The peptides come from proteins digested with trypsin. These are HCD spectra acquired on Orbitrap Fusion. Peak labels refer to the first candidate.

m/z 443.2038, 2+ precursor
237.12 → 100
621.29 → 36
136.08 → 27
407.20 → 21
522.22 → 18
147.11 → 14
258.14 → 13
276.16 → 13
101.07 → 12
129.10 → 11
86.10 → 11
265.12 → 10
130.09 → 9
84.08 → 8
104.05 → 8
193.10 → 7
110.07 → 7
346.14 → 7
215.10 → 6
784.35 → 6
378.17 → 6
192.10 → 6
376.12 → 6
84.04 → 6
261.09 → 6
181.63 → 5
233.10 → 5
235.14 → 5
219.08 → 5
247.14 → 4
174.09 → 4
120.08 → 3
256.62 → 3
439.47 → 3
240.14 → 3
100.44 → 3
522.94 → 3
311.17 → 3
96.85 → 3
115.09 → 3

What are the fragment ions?
m/z 84.04: imm E-18
m/z 84.08: imm K-17
m/z 104.05: imm M
m/z 129.10: y1-18
m/z 130.09: y1-17
m/z 136.08: imm Y
m/z 147.11: y1
m/z 215.10: int VD
m/z 233.10: int ME-28
m/z 237.12: a2
m/z 258.14: y2-18
m/z 261.09: int ME
m/z 265.12: b2
m/z 276.16: y2
m/z 346.14: int VDM
m/z 376.12: int DME
m/z 378.17: int YVD
m/z 407.20: y3
m/z 522.22: y4
m/z 621.29: y5

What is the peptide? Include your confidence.
TYVDMEK
Est. probability: 0.99
Alternative assignments: -

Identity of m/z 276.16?
The signal at m/z 276.16 corresponds to y2, namely the last 2 residues (EK), charge 1+.

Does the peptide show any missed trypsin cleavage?
No missed sites.

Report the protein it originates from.
Pentatricopeptide repeat-containing protein At1g74850, chloroplastic (PTAC2, Q9S7Q2), residues 549 to 555 (other genes whose proteins hold it: 1).

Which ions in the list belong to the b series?
b2.